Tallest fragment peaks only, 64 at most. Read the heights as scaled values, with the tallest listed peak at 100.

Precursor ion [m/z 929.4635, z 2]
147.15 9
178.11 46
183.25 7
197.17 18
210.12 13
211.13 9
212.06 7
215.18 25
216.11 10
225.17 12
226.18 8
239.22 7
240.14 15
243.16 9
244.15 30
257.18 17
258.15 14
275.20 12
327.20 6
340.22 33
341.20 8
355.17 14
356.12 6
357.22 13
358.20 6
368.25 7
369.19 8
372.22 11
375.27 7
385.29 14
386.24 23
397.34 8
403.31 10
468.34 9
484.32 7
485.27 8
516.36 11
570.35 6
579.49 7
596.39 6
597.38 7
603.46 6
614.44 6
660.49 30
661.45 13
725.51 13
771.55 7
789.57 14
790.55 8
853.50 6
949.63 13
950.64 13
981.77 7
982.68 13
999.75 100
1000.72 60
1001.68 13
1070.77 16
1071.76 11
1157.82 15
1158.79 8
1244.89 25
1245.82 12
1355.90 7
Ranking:
  EIDQQSSAPLEGSLQQK, probability 99%
PTMs: none; Calculated mass: 1856.9116 Da; Precursor mass error: +0.5 ppm; Share of listed intensity explained: 56%; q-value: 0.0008; Specificity: one end was not made by the enzyme; Residues the ladder does not order: E1-I2, D3-Q5, P9-L10
Peak annotations: [(147.15, "y1"), (215.18, "a2"), (225.17, "b2-18"), (243.16, "b2"), (275.20, "y2"), (340.22, "b3-18"), (385.29, "y3-18"), (403.31, "y3"), (468.34, "b4-18"), (516.36, "y4"), (579.49, "y11^2"), (596.39, "b5-18"), (597.38, "b5-17"), (603.46, "y5"), (614.44, "b5"), (660.49, "y6"), (661.45, "y6+i"), (789.57, "y7"), (790.55, "y7+i"), (981.77, "y9-18"), (982.68, "y9-17"), (999.75, "y9"), (1000.72, "y9+i"), (1070.77, "y10"), (1071.76, "y10+i"), (1157.82, "y11"), (1158.79, "y11+i"), (1244.89, "y12"), (1245.82, "y12+i"), (1355.90, "y13-17")]

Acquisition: The protease here was trypsin. Fragmentation = HCD. Expect fragment mass errors of up to 0.5 m/z.